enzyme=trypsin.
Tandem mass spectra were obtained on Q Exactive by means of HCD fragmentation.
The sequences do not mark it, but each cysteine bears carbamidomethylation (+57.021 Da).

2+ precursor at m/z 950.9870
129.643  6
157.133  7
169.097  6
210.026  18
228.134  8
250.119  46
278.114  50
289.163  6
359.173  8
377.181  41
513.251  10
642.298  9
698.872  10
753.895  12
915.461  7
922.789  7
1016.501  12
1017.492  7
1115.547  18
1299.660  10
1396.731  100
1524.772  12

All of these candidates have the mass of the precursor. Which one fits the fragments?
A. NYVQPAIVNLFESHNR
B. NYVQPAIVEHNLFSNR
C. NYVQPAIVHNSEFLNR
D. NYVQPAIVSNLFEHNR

Candidate A, NYVQPAIVNLFESHNR.

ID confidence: almost certain, 99%
Fragment annotation:
mz,ion
169.097,PA internal
228.134,VQ internal
250.119,a2
278.114,b2
289.163,y2
359.173,b3-H2O
377.181,b3
513.251,y4
642.298,y5
698.872,y12^2
753.895,y13-H2O^2
1016.501,y8
1115.547,y9
1299.660,y11
1396.731,y12
1524.772,y13